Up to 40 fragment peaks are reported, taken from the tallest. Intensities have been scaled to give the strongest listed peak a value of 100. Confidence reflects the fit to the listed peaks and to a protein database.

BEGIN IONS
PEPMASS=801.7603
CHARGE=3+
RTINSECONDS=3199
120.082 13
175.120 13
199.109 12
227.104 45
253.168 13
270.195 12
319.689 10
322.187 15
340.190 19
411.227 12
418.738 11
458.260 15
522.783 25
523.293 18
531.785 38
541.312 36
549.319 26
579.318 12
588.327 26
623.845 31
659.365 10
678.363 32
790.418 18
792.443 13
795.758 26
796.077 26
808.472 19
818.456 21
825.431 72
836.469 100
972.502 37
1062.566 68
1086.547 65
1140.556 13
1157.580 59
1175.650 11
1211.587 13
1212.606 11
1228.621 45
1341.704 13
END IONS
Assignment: LRPSSPPTPEIAANFFENLFR
Estimated probability: 0.99
Other candidates: none
Modifications: none
Formula: C111H167N29O31
Error: +8.6 ppm
Intensity explained: 94%
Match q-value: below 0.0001
Order taken from the database: L1-R2, P3-S5, P7-T8, P9-E10, N18-L19
Fragment matches:
836.469	b8
825.431	y6
1062.566	b10
1086.547	y8
1157.580	y9
1228.621	y10
227.104	internal PE
531.785	b10^2+
972.502	y7
541.312	b5
678.363	y5
623.845	b12^2+
549.319	y4
588.327	b11^2+
796.077	parent-NH3^3+
795.758	parent-H2O^3+
522.783	b10-H2O^2+
818.456	b8-H2O
808.472	a8
340.190	internal PEI
322.187	y2
458.260	b9-H2O^2+
120.082	imm(F)
1140.556	y9-NH3
1211.587	y10-NH3
175.120	y1
253.168	b2-NH3
1341.704	y11
270.195	b2
579.318	b11-H2O^2+
411.227	internal PEIA
199.109	internal PT
1175.650	b11
418.738	b8^2+
319.689	b6^2+
659.365	b13^2+

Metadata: Recorded for this sample: material: cells; genotype: wild type; treatment: electron donor: methanol; dose: 20 mM; medium: sulfate basal medium with cobalt and vitamin B12; time: mid-exponential phase. For digestion, trypsin was used. Acquired on Orbitrap Exploris 480 with HCD.